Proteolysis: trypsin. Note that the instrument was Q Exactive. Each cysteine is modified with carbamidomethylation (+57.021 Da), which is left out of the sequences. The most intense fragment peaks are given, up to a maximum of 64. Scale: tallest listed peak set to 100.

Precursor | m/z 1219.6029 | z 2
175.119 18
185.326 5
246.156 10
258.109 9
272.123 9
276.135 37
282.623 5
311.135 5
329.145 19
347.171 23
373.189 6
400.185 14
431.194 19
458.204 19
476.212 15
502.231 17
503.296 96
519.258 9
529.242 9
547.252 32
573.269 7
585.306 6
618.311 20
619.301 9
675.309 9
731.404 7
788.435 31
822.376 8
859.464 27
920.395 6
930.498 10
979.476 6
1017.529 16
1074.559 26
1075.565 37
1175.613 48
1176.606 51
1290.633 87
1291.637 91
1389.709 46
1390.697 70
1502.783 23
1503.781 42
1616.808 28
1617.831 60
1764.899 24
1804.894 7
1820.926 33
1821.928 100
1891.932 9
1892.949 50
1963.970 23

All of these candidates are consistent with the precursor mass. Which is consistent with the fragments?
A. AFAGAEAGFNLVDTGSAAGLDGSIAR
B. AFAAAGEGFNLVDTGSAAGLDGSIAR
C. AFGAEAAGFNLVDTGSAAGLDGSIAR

Result: C, AFGAEAAGFNLVDTGSAAGLDGSIAR. Ion matches (b and y): 21 for A, 18 for B and 23 for C.

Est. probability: 99%
Assignments: 503.296 = y5, 1291.637 = y14 iso1, 1290.633 = y14, 1176.606 = y13 iso1, 1175.613 = y13, 1389.709 = y15, 276.135 = b3, 1820.926 = y19, 547.252 = b6, 788.435 = y8, 1616.808 = y17, 859.464 = y9, 1074.559 = y12, 347.171 = b4, 1502.783 = y16, 618.311 = y6, 329.145 = internal GAEA, 458.204 = b5-H2O, 175.119 = y1, 1017.529 = y11, 476.212 = b5, 930.498 = y10, 246.156 = y2, 519.258 = a6, 272.123 = internal AEA, 675.309 = b8, 529.242 = b6-H2O, 258.109 = internal GAE, 1891.932 = y20, 822.376 = b9, 731.404 = y7